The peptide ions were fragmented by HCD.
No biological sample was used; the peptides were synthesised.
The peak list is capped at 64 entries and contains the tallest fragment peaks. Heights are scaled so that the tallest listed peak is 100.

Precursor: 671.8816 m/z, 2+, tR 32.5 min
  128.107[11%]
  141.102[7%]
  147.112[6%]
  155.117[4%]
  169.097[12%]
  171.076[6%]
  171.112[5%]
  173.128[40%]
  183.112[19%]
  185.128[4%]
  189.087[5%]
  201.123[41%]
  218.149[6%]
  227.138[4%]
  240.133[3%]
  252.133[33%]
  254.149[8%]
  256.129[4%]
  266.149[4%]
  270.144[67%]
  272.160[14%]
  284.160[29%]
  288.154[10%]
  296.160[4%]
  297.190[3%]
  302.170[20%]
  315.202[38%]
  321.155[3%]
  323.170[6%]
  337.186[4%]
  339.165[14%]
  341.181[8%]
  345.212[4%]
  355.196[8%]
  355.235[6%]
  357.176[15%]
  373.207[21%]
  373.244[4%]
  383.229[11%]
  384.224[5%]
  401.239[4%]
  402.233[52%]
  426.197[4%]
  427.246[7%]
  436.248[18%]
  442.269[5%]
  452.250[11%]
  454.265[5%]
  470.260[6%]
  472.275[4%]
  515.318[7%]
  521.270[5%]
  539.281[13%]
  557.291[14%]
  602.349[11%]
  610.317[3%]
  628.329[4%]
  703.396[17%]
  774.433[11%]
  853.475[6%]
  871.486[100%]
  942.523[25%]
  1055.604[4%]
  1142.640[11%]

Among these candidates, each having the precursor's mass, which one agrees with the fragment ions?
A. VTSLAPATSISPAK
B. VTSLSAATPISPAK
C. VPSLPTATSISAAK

A: VTSLAPATSISPAK. Per candidate, the matched b and y ions number 17 for A, 11 for B and 3 for C.

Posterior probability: 0.99
Peak annotations: 871.49: y9+, 270.14: b3-H2O+, 402.23: y4+, 201.12: b2+, 173.13: a2+, 315.20: y3+, 284.16: int TSL-H2O, 942.52: y10+, 373.21: int TSLA, 302.17: int TSL, 183.11: b2-H2O+, 436.25: y9++, 703.40: y7+, 357.18: int PATS, 557.29: int PATSIS, 272.16: int SLA, 169.10: int AP, 383.23: b4-H2O+, 774.43: y8+, 602.35: y6+, 1142.64: y12+, 288.15: b3+, 341.18: int APAT, 254.15: int SLA-H2O, 427.25: y9-H2O++, 515.32: y5+, 141.10: int AP-CO, 147.11: y1+, 171.08: int TS-H2O, 853.48: y9-H2O+, 470.26: int PATSI, 218.15: y2+, 454.27: b5-H2O+, 189.09: int TS, 384.22: y4-H2O+, 1055.60: y11+, 256.13: int SPA, 401.24: b4+, 472.28: b5+, 185.13: int LA, 373.24: a4+, 297.19: y3-H2O+, 240.13: int APA